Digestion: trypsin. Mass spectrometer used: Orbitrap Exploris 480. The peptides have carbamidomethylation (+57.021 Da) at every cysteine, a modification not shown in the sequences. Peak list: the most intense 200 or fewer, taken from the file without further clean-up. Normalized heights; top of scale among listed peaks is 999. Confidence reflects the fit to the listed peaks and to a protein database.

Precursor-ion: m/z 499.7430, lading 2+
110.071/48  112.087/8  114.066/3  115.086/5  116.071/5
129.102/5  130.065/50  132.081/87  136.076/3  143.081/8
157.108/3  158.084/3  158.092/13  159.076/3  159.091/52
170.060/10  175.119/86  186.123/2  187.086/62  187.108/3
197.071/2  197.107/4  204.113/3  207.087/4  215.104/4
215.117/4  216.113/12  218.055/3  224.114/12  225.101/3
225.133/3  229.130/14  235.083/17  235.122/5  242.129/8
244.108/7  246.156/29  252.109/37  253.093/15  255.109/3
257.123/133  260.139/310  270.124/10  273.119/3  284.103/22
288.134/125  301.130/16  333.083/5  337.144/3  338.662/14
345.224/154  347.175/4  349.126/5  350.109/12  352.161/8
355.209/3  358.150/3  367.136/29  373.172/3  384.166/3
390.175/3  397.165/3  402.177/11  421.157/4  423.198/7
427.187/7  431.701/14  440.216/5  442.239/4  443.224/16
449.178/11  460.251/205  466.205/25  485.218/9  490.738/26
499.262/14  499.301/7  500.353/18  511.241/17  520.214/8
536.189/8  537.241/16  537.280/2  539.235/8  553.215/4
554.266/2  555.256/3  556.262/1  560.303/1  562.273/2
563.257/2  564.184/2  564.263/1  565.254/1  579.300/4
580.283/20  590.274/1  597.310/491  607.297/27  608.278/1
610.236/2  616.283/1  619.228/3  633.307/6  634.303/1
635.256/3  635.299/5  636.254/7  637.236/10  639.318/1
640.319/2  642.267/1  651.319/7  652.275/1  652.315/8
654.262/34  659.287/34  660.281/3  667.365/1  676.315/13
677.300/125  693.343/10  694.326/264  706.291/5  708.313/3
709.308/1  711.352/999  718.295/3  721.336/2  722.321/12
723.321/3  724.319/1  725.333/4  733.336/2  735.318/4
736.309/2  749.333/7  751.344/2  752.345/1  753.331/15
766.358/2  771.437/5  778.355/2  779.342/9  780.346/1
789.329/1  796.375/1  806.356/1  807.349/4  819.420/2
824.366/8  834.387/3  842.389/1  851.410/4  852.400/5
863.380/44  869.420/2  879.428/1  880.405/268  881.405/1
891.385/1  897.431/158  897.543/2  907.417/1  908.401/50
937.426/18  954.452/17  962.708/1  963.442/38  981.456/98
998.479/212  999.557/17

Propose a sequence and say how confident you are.
1) TWNHDVAR | very strong

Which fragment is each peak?
y1+: 175.119
y2+: 246.156
y3+: 345.224
y4+: 460.251
y5+: 597.310
y6+: 711.352
y7+: 897.431
b2+: 288.134
b3+: 402.177
b4+: 539.235
b4++: 270.124
b5+: 654.262
b6+: 753.331
b7+: 824.366
y1-H2O+: 157.108
y1-NH3+: 158.092
y2-NH3+: 229.130
y4-H2O+: 442.239
y4-NH3+: 443.224
y5-H2O+: 579.300
y5-NH3+: 580.283
y6-H2O+: 693.343
y6-NH3+: 694.326
y6-H2O++: 347.175
y7-H2O+: 879.428
y7-NH3+: 880.405
y7-H2O++: 440.216
b3-H2O+: 384.166
b5-H2O+: 636.254
b5-NH3+: 637.236
b6-H2O+: 735.318
b6-NH3+: 736.309
b7-H2O+: 806.356
b7-NH3+: 807.349
a2+: 260.139
a4+: 511.241
a6+: 725.333
a7+: 796.375
p-H2O++: 490.738
p+: 998.479
int. DV-CO: 187.108
int. DV: 215.104
int. NH-CO: 224.114
int. NH: 252.109
int. HD: 253.093
int. WN: 301.130
int. HDV: 352.161
int. NHD: 367.136
int. HDVA: 423.198
int. NHDV: 466.205
int. WNHD: 553.215
imm. H: 110.071
imm. R-NH3: 112.087
imm. W: 159.091
y7-NH3+ iso1: 881.405

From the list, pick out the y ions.
y1, y2, y3, y4, y5, y6 and y7.

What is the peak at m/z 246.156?
The identity of the m/z 246.156 peak is y2+: the last 2 residues (AR), charge 1+.